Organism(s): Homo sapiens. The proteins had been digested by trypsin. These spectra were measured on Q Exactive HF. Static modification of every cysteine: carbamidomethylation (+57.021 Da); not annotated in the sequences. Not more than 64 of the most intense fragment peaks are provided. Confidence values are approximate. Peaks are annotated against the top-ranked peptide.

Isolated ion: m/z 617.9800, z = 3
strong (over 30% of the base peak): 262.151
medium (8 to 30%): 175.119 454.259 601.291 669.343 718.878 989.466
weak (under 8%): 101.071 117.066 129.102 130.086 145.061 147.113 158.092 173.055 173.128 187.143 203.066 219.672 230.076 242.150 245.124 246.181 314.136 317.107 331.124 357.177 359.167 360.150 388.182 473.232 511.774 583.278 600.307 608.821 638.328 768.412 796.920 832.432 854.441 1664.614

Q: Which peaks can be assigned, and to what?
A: 718.878 is y13++ | 669.343 is y12++ | 454.259 is y8++ | 175.119 is y1+ | 511.774 is y9++ | 317.107 is b4+ | 158.092 is y1-NH3+ | 796.920 is y15++ | 145.061 is b2+ | 768.412 is y14++ | 230.076 is internal GDG | 638.328 is y6+ | 117.066 is a2+ | 854.441 is y16++

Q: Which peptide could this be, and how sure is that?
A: SGDGVVTVDDLRGVYSGR, firm

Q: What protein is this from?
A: Calcyphosin (CAPS, Q13938), residues 194 to 211.